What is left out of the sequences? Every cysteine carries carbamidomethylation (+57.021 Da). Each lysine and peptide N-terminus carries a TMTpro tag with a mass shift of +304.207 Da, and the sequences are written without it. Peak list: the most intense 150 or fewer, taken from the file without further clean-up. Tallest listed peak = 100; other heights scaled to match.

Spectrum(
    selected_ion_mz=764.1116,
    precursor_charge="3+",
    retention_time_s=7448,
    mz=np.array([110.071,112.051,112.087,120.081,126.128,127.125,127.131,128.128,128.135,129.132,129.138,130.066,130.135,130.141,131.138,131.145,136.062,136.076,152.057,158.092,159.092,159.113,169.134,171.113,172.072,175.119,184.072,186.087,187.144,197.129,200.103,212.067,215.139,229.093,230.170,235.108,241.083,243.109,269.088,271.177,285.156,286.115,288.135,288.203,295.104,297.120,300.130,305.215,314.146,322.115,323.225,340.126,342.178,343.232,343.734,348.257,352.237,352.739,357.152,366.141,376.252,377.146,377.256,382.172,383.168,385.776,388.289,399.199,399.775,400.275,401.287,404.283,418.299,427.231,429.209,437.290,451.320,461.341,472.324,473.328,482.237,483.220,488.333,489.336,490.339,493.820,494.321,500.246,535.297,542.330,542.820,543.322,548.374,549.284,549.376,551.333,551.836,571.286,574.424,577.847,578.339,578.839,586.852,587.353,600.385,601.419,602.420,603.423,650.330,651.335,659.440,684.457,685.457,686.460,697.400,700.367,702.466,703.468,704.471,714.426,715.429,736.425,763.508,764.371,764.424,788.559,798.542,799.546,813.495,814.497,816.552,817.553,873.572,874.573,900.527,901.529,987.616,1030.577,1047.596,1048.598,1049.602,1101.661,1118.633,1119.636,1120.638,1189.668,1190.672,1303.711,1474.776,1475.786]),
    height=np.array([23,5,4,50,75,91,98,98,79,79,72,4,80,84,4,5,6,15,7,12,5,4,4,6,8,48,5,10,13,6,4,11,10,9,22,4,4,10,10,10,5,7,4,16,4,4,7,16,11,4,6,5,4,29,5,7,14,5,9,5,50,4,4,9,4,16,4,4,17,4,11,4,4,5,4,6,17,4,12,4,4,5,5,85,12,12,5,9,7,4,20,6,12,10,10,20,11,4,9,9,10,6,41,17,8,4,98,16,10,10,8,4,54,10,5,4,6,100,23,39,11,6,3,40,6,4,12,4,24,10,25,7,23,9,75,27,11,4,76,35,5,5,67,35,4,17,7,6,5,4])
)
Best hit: ALITLGNNAAFSVNQAIIR, probability 0.99
Formula: C96[13C]7H173N27[15N]2O29
Theoretical neutral mass: 2289.3130 Da
Matched intensity: 77%
From protein: Armadillo repeat-containing protein 10 (ARMC10, Q8N2F6)
Measured neutral mass: 2289.313 Da
Residues whose order the peaks leave open: none
Assigned peaks: 175.12 (y1), 288.20 (y2), 401.29 (y3), 472.32 (y4), 600.39 (y5), 714.43 (y6), 813.50 (y7), 900.53 (y8), 1047.60 (y9), 1118.63 (y10), 1189.67 (y11), 1303.71 (y12), 1474.78 (y14), 376.25 (b1), 489.34 (b2), 602.42 (b3), 703.47 (b4), 816.55 (b5), 873.57 (b6), 987.62 (b7), 1101.66 (b8), 158.09 (y1-NH3), 271.18 (y2-NH3), 697.40 (y6-NH3), 1030.58 (y9-NH3), 685.46 (b4-H2O), 798.54 (b5-H2O), 348.26 (a1), 461.34 (a2), 574.42 (a3), 788.56 (a5), 171.11 (internal LG), 172.07 (internal GN), 186.09 (internal NA), 187.14 (internal IT-CO), 197.13 (internal IT-H2O), 200.10 (internal QA), 215.14 (internal IT), 229.09 (internal NN), 235.11 (internal FS), 243.11 (internal NQ), 285.16 (internal LGN), 286.12 (internal GNN), 300.13 (internal NNA), 314.15 (internal NQA), 342.18 (internal VNQ), 357.15 (internal GNNA), 399.20 (internal LGNN), 427.23 (internal NQAI), 429.21 (internal SVNQ), 112.09 (imm(R-NH3)), 120.08 (imm(F)), 305.22 (cleaved tag), 126.13 (tag reporter), 127.13 (tag reporter), 127.13 (tag reporter), 128.13 (tag reporter), 128.14 (tag reporter), 129.13 (tag reporter), 129.14 (tag reporter), 130.14 (tag reporter), 130.14 (tag reporter), 131.14 (tag reporter), 131.15 (tag reporter), 377.26 (b1 isotope), 473.33 (y4 isotope), 490.34 (b2 isotope), 603.42 (b3 isotope), 686.46 (b4-H2O isotope), 704.47 (b4 isotope), 715.43 (y6 isotope), 799.55 (b5-H2O isotope), 814.50 (y7 isotope), 817.55 (b5 isotope), 874.57 (b6 isotope), 901.53 (y8 isotope), 1048.60 (y9 isotope), 1049.60 (y9 2nd isotope), 1119.64 (y10 isotope), 1120.64 (y10 2nd isotope), 1190.67 (y11 isotope), 1475.79 (y14 isotope)

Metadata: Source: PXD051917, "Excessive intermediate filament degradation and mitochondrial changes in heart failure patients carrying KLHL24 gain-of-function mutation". The sample was sourced from Homo sapiens. The protease here was trypsin. Data were collected with HCD fragmentation on Orbitrap Exploris 480.